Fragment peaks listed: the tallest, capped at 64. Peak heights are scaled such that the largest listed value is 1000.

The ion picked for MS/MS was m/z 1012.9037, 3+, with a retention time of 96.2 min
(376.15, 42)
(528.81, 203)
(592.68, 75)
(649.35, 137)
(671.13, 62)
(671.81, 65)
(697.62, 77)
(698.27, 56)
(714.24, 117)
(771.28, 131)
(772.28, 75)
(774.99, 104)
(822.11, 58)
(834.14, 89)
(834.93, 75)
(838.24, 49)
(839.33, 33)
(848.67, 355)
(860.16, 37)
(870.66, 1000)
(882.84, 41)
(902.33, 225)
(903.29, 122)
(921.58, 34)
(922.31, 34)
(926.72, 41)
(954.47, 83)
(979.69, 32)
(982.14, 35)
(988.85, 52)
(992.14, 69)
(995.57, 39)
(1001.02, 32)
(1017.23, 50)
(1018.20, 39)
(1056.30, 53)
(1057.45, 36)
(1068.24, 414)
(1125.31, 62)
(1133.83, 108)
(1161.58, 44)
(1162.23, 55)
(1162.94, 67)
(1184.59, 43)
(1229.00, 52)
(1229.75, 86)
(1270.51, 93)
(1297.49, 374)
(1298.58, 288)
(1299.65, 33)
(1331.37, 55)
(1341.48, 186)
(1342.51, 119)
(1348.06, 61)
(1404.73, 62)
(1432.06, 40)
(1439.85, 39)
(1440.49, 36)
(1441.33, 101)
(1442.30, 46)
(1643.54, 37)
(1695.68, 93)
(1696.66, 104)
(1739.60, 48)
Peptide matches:
- [+229.1629]-LTVLREDQLPPGFPNIDMGPQLK[+229.1629] [secure, 99%]
Mods: a TMT 6/10/11-plex tag on the N-terminus and a TMT 6/10/11-plex tag on K23
Formula: C132[13C]8H228N32[15N]2O38S
Mass error: +0.3 ppm
Intensity explained: 69%
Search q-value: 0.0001
Measured neutral mass: 3035.689 Da
Order not shown by the fragments: T2-D7, P11-G12, P14-N15, P20-L22
Peak identities: 376.15 = y1+, 528.81 = b7++, 592.68 = b8++, 649.35 = b9++, 671.13 = y10++, 697.62 = b10++, 714.24 = y4+, 771.28 = y5+, 772.28 = y5+ isotope, 774.99 = b12++, 848.67 = b13++, 870.66 = y14++, 902.33 = y6+, 903.29 = y6+ isotope, 926.72 = y15++, 954.47 = b15++, 1017.23 = y7+, 1018.20 = y7+ isotope, 1056.30 = b7+, 1057.45 = b7+ isotope, 1068.24 = b17++, 1133.83 = b18++, 1184.59 = b8+, 1297.49 = b9+ or y21++, 1341.48 = y10+, 1342.51 = y10+ isotope, 1348.06 = y22++, 1695.68 = b13+, 1696.66 = b13+ isotope, 1739.60 = y14+

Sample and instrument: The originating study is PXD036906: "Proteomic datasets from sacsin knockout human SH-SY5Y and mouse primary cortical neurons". The sample comes from Mus musculus. Protein digestion was performed with trypsin. Fragmented using CID. Fragment m/z values are accurate only to about 0.5.